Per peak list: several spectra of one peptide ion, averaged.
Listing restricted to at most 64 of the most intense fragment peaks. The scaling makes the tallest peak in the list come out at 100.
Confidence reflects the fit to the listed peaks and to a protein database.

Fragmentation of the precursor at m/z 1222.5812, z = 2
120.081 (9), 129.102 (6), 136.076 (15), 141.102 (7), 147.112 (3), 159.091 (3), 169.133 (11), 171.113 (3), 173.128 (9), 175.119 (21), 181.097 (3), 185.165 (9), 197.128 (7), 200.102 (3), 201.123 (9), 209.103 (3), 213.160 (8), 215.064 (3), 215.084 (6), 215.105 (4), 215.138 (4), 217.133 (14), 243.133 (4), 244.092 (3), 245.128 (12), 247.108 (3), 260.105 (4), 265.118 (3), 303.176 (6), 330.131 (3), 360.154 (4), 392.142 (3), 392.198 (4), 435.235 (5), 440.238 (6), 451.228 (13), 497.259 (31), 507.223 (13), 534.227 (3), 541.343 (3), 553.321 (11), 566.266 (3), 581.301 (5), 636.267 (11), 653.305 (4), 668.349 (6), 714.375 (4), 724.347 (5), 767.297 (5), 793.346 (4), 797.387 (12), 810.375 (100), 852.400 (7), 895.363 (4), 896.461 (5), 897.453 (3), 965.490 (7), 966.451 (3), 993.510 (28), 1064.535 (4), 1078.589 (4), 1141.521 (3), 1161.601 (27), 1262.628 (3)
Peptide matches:
* LSPFFDEM[Oxidation]QATPAPVEDIHGAR (confidence 0.99)
PTMs: oxidation on M8 | Calculated mass: 2443.1478 Da | Intensity explained: 35% | Cleavages seen: 12 of 21 | From protein: Aconitate hydratase A (acnA, P25516) | Taxon: Escherichia coli | Residues whose order the peaks leave open: L1-S2, P3-A10, G20-A21
Peak labels: 175.119 is y1; 303.176 is y3; 440.238 is y4; 553.321 is y5; 668.349 is y6; 797.387 is y7; 896.461 is y8; 993.510 is y9; 1064.535 is y10; 1161.601 is y11; 581.301 is y11++; 1262.628 is y12; 201.123 is b2; 173.128 is a2; 392.142 is internal-FDE; 392.198 is internal-PFF; 507.223 is internal-PFFD; 636.267 is internal-PFFDE; 120.081 is F immonium; 897.453 is y8 isotope

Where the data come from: The sample comes from Escherichia coli. Peptide fragmentation: HCD.